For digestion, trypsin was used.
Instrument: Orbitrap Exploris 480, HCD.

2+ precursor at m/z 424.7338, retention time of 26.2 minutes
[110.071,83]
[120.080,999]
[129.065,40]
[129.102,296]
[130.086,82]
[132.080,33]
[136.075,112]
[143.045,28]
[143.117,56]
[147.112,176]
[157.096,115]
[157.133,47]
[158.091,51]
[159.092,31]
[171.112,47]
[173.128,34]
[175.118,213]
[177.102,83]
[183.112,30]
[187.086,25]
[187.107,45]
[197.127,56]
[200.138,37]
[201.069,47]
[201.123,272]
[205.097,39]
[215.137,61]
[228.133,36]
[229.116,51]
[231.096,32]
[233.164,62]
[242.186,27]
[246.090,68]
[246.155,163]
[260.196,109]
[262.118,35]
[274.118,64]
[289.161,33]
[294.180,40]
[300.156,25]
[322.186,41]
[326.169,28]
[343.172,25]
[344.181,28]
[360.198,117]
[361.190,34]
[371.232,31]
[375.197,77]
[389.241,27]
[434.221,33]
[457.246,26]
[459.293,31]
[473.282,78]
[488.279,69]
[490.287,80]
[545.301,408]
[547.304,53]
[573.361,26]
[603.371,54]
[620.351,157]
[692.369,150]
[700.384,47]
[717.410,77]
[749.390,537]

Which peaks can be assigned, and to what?
175.118 = y(1) +R; 246.155 = y(2) +A; 375.197 = y(3) +E; 488.279 = y(4) +L; 545.301 = y(5) +G; 692.369 = y(6) +F; 749.390 = y(7) +G; 157.096 = b(2) +VG; 158.091 = y(1)-NH3; 343.172 = b(4)-H2O; 129.102 = a(2); 143.117 = internal-GL-CO; 171.112 = internal-GL; 177.102 = internal-GF-CO; 205.097 = internal-GF; 262.118 = internal-GFG; 300.156 = internal-GLE; 120.080 = immonium F

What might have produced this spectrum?
VGFGLEAR
Conf.: near certain, 99%

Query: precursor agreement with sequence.
Computed m/z 424.7349, giving -2.5 ppm error.

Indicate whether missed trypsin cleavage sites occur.
No site was missed.

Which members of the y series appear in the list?
y1, y2, y3, y4, y5, y6 and y7.

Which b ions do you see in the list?
b2.